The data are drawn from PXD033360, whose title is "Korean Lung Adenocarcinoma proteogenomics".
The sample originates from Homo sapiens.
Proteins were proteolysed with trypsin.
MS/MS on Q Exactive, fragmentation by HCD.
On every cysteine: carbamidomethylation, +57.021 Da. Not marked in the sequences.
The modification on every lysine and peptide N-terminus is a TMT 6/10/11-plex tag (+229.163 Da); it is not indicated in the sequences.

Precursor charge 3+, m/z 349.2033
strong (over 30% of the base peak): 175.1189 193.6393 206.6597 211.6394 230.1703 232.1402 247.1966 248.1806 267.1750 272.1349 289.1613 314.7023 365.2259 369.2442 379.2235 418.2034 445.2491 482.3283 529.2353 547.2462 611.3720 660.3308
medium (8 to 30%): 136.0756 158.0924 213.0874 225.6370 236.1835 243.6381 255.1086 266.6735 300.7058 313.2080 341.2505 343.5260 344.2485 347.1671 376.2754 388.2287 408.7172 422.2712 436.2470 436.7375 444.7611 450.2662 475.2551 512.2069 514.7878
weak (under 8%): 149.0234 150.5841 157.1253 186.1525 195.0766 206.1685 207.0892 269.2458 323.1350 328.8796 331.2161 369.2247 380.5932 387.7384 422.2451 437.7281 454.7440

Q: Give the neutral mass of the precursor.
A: In daltons, 1044.588, from (m/z − 1.00728) × 3.

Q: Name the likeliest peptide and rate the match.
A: RLEGEGR
Certainty: 85%
Next best: RLEEGGR, probability 10%
These differ by one swap of neighbours.

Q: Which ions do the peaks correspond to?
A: 158.0924 y1-NH3+, 175.1189 y1+, 193.6393 b1++, 230.1703 cleaved tag, 232.1402 y2+, 314.7023 b3++, 343.5260 precursor-NH3+++, 418.2034 y4+, 436.2470 b6++, 482.3283 b2-NH3+, 529.2353 y5-H2O+, 547.2462 y5+, 611.3720 b3-NH3+, 660.3308 y6+

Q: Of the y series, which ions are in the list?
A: y1, y2, y4, y5 and y6.

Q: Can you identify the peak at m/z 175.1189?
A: The annotation at m/z 175.1189 is y1+, which stands for the last residue (R), charge 1+.